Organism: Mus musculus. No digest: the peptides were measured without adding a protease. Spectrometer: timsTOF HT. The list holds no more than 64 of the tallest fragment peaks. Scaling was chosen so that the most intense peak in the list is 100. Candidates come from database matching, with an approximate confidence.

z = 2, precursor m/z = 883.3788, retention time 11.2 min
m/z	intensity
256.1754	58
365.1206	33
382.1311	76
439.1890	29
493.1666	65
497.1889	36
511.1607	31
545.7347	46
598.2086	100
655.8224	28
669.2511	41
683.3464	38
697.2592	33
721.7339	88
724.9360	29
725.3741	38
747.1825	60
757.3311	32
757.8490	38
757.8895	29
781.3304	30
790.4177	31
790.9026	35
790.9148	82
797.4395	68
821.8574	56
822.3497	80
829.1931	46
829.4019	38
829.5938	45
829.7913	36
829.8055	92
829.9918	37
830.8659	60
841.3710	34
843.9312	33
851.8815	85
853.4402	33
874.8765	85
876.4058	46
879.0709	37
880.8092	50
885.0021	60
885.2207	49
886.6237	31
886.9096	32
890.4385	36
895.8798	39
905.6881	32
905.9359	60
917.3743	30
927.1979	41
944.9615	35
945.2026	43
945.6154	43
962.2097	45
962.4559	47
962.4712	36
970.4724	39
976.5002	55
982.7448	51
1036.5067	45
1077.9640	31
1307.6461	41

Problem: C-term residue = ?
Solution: The residue is serine (S).

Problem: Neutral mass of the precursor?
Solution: 1764.743 Da = 2 × (m/z − 1.00728).

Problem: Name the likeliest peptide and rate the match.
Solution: {"VRPQDSIGDEASEEM[Oxidation]S": "99%"}

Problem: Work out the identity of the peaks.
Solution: y3 382.1311 | y4 511.1607 | y5 598.2086 | y6 669.2511 | b2 256.1754 | b6 683.3464 | b8 853.4402 | b14^2 757.3311 | b15^2 830.8659 | y4-H2O 493.1666 | b15-H2O^2 821.8574 | b15-NH3^2 822.3497 | parent-NH3^2 874.8765